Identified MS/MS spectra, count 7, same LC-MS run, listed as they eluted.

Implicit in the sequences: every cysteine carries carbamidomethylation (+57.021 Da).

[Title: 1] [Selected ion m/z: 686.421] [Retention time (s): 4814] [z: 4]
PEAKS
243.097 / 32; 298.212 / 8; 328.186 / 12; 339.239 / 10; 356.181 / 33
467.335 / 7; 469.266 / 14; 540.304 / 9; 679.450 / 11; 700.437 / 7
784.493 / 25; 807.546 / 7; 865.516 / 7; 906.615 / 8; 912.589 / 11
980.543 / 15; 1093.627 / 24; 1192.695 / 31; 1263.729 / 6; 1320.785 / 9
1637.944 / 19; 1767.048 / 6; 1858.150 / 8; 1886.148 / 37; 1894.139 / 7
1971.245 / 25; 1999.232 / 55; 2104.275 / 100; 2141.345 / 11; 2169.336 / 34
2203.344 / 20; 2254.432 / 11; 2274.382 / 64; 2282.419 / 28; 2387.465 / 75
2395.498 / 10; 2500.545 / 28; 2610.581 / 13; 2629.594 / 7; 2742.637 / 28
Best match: [+42.0106]-AELIAVPLKKPSDVDVIKPLTNVIK
Match probability: 0.90
Measured neutral mass: 2741.655 Da
Residues whose order the peaks leave open: P7-L8, P11-I17, P19-N22, V23-K25
Ion assignments: y19 2104.275, y22 2387.465, y21 2274.382, b3 356.181, b2 243.097, b22(2+) 1192.695, prec 2742.637, y23 2500.545, y7 784.493, y20 2203.344, y15 1637.944, b4 469.266, a3 328.186, y8 912.589, int(PLK) 339.239, b5 540.304, int(LIA) 298.212, y24 2629.594, y17 1894.139, int(PLKK) 467.335

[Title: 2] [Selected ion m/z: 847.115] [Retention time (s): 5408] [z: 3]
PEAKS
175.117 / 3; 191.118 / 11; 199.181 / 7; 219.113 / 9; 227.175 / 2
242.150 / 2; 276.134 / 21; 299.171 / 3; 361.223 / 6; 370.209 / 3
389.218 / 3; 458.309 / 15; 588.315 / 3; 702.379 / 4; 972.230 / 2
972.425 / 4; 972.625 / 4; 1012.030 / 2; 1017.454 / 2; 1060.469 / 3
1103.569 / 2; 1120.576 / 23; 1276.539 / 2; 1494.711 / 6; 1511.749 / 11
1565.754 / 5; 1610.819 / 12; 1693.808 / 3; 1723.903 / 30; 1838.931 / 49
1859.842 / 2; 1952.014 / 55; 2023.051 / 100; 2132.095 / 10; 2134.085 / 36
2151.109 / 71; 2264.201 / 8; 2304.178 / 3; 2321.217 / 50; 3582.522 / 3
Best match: AFGLQAIDLVYIDFRDEDGLLR
Match probability: 0.99
Measured neutral mass: 2538.323 Da
Residues whose order the peaks leave open: A1-F2, Y11-D13, F14-D16, E17-D18, G19-L21
Ion assignments: y17 2023.051, y18 2151.109, y16 1952.014, y20 2321.217, y15 1838.931, y18-NH3 2134.085, y14 1723.903, y9 1120.576, b3 276.134, y4 458.309, y13 1610.819, a2 191.118, y12 1511.749, b2 219.113, y19 2264.201, int(LL-CO) 199.181, a4 361.223, y12-NH3 1494.711, y6 702.379, int(GLQ) 299.171, b4 389.218, y20-NH3 2304.178, y1 175.117, int(GLQA) 370.209, b6 588.315, int(LL) 227.175, y17(2+) 1012.030, int(LQ) 242.150

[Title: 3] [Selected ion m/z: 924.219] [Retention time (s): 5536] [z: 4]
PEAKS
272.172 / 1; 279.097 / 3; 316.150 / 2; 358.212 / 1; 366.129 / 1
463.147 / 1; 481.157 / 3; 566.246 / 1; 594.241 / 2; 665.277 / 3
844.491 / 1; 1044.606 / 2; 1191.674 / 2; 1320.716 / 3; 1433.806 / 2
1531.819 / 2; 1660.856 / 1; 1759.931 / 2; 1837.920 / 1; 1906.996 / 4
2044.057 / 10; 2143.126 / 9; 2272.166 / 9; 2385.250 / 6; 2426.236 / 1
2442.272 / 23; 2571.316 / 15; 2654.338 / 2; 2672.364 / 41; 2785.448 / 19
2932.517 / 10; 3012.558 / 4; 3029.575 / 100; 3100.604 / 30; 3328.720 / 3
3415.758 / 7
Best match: DYSDLAPFITEGLEVHFVEHYRDIFPIAFPR
Match probability: 0.99
Measured neutral mass: 3692.847 Da
Residues whose order the peaks leave open: D1-Y2, H20-F29, P30-R31
Ion assignments: y25 3029.575, y22 2672.364, y26 3100.604, y20 2442.272, y23 2785.448, y21 2571.316, y24 2932.517, y16 2044.057, y17 2143.126, y18 2272.166, y29 3415.758, y19 2385.250, y15 1906.996, y25-NH3 3012.558, b2 279.097, y28 3328.720, b4 481.157, b6 665.277, y12 1531.819, b5 594.241, y22-H2O 2654.338, y14 1759.931, int(SDL) 316.150, y13 1660.856, int(PFI) 358.212, y2 272.172, b3 366.129, b4-H2O 463.147, a5 566.246

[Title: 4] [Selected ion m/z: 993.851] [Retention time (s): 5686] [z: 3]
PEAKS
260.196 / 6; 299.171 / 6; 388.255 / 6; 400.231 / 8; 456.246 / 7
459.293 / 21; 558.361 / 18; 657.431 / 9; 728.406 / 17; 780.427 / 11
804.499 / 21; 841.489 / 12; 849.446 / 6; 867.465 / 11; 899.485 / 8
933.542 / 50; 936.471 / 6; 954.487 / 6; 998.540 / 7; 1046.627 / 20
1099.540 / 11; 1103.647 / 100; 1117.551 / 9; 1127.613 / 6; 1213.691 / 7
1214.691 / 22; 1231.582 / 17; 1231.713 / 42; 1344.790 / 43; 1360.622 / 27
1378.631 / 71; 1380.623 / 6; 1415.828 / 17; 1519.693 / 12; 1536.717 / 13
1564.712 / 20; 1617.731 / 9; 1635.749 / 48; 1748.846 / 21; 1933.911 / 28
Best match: EVLTSHLSSYNM[+15.9949]WALQGIEFVVAQLK
Match probability: 0.99
Measured neutral mass: 2978.531 Da
Residues whose order the peaks leave open: E1-L7, N11-M12, L25-K26
Ion assignments: y10 1103.647, b12 1378.631, y8 933.542, b14 1635.749, y12 1344.790, y11 1231.713, b17 1933.911, b12-H2O 1360.622, y4 459.293, b15 1748.846, y7 804.499, y9 1046.627, b13 1564.712, y5 558.361, y13 1415.828, a13 1536.717, b7 780.427, b10-H2O 1099.540, b8 867.465, b10 1117.551, b14-H2O 1617.731, y6 657.431, y11-H2O 1213.691, y3 388.255, int(LQG) 299.171, b9 954.487, b8-H2O 849.446, b9-H2O 936.471, y2 260.196

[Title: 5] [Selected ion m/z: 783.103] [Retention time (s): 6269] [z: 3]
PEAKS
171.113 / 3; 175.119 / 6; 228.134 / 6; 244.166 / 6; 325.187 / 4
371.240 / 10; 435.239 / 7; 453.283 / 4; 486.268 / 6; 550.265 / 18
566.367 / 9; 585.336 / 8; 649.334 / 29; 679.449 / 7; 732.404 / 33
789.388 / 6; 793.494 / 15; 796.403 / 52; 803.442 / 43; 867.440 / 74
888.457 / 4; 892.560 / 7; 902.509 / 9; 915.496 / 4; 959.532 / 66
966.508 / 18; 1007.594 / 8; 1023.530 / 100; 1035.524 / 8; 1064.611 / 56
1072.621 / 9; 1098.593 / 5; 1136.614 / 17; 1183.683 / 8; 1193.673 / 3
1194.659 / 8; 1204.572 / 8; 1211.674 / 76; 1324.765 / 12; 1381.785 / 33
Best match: KPNLILNVDGFIGVAFVDM[+15.9949]LR
Match probability: 0.99
Measured neutral mass: 2346.287 Da
Residues whose order the peaks leave open: K1-L4, M19-L20
Ion assignments: y9 1023.530, b11 1211.674, y7 867.440, y9-CH4SO 959.532, b10 1064.611, y6 796.403, y7-CH4SO 803.442, b13 1381.785, y6-CH4SO 732.404, y5 649.334, y8 966.508, y4 550.265, y10 1136.614, b7 793.494, b12 1324.765, y3-CH4SO 371.240, y10-CH4SO 1072.621, b5 566.367, y8-CH4SO 902.509, b9 1007.594, y5-CH4SO 585.336, a11 1183.683, b11-NH3 1194.659, b6 679.449, y3 435.239, b8 892.560, y4-CH4SO 486.268, y1 175.119, int(NL) 228.134, int(PNL) 325.187, b4 453.283, b11-H2O 1193.673, int(IG) 171.113

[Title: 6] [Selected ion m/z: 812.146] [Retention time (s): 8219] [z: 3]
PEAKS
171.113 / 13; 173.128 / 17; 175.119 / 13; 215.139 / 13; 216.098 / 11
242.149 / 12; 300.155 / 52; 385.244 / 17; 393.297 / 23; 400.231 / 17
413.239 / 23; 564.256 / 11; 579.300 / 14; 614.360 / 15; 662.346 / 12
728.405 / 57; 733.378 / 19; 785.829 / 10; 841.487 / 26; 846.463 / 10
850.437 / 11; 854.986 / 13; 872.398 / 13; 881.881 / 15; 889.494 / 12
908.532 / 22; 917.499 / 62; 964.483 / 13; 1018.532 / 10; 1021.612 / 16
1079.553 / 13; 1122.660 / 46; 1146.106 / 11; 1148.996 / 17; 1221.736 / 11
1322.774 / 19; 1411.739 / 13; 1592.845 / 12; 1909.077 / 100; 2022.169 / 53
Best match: LGEIISLDASITVTLAAHQAIGLK
Match probability: 0.90
Measured neutral mass: 2433.416 Da
Residues whose order the peaks leave open: L1-G2, S6-L7, D8-I11, A16-K24
Ion assignments: y19 1909.077, y20 2022.169, b3 300.155, y11 1122.660, b4 413.239, y9 908.532, y13 1322.774, a4 385.244, y10 1021.612, int(IT) 215.139, y17(2+) 854.986, b2 171.113, int(AIG) 242.149, y12 1221.736, y17-NH3(2+) 846.463

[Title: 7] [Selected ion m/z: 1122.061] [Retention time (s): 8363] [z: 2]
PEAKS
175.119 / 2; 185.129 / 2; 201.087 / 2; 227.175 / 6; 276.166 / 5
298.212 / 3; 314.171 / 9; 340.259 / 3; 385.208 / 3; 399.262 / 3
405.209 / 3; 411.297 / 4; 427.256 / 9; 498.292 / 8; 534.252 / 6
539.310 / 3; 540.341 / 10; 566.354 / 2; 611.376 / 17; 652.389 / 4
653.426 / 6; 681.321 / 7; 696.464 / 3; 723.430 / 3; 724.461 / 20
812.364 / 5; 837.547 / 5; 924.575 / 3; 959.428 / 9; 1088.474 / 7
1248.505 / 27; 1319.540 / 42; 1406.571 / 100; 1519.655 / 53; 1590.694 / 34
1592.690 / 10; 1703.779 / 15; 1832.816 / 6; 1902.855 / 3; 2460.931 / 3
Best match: LLIAELAISACEFMFEETR
Match probability: 0.99
Measured neutral mass: 2242.107 Da
Residues whose order the peaks leave open: none
Ion assignments: y11 1406.571, y12 1519.655, y10 1319.540, y13 1590.694, y9 1248.505, b7 724.461, y14 1703.779, b5 540.341, y7 959.428, int(IAE) 314.171, int(LIAE) 427.256, y5 681.321, y8 1088.474, y15 1832.816, b2 227.175, y4 534.252, b6 653.426, b8 837.547, y6 812.364, y2 276.166, b4 411.297, b3 340.259, int(LIA) 298.212, y3 405.209, int(AELA) 385.208, b9 924.575, a7 696.464, y1 175.119, int(AE) 201.087, int(IA) 185.129

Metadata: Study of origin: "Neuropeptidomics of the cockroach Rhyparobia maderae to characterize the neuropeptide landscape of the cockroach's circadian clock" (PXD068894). Neuropeptidomics of the Madeira cockroach nervous system to catalogue neuropeptides present in the circadian clock (accessory medulla). Pooled extracts of brain/retrocerebral complex and accessory medulla tissue were analysed by nanoLC-Orbitrap MS and matched against transcriptome-predicted precursors. Experimental condition: organism: Rhyparobia maderae; material: brain and retrocerebral complex; health: healthy adult male; extract: 50% methanol, 1% formic acid. Cleavage enzyme: trypsin. For these measurements the instrument was Q Exactive Plus.